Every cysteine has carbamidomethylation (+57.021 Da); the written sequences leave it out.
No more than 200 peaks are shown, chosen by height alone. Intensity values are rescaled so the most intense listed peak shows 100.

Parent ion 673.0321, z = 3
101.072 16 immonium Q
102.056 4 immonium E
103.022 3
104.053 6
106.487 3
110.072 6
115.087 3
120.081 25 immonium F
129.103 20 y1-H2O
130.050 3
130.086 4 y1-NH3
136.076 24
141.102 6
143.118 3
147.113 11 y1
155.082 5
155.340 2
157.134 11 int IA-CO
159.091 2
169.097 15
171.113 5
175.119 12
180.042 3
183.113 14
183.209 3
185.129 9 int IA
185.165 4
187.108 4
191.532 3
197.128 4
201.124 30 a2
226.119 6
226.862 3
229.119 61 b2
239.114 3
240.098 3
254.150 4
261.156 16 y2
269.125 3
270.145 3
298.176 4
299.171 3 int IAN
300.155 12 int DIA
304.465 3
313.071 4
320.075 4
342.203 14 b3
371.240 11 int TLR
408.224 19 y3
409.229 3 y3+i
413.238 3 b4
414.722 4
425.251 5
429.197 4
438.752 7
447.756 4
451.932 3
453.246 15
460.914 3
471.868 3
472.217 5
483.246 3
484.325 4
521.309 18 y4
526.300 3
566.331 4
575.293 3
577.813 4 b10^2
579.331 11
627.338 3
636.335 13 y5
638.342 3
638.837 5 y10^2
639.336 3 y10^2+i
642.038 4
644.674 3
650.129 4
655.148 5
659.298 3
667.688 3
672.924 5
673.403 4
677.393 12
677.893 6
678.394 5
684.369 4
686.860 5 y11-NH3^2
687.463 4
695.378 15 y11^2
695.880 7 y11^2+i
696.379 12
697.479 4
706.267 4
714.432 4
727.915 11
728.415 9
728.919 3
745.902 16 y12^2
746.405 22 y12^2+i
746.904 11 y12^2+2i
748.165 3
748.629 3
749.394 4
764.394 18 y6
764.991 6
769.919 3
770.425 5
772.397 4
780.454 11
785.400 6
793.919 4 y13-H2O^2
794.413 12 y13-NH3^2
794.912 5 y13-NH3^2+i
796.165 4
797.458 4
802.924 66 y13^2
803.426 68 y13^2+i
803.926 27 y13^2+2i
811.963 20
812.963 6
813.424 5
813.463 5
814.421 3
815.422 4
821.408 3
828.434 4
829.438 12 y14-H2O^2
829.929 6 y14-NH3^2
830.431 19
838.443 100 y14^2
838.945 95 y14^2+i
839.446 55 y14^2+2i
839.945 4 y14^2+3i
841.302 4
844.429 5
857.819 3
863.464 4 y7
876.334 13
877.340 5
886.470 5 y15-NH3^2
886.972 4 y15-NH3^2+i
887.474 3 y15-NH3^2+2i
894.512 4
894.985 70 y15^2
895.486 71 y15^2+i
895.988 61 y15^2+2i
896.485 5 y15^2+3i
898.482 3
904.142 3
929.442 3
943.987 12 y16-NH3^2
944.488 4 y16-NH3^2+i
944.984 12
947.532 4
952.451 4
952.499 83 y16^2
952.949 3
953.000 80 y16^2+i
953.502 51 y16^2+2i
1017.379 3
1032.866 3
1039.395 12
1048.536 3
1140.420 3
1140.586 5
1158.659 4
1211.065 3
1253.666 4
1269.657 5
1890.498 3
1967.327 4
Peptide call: IDIANTLREQVQDLFNK
Confidence in the match: 0.99
Precursor mass error: +5.2 ppm
Intensity explained: 68%
Protein: General transcription factor II-I repeat domain-containing protein 1 (GTF2IRD1, Q9UHL9)
Residues: 699-715

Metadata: Material from Homo sapiens was analysed. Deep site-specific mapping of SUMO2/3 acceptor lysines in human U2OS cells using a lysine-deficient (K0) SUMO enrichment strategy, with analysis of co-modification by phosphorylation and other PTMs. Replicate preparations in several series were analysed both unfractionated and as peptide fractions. Sample conditions: strain: U2OS; material: cells; method: Q Exactive HF; fraction: F6. Enzyme used for proteolysis: trypsin. Fragmentation type: HCD.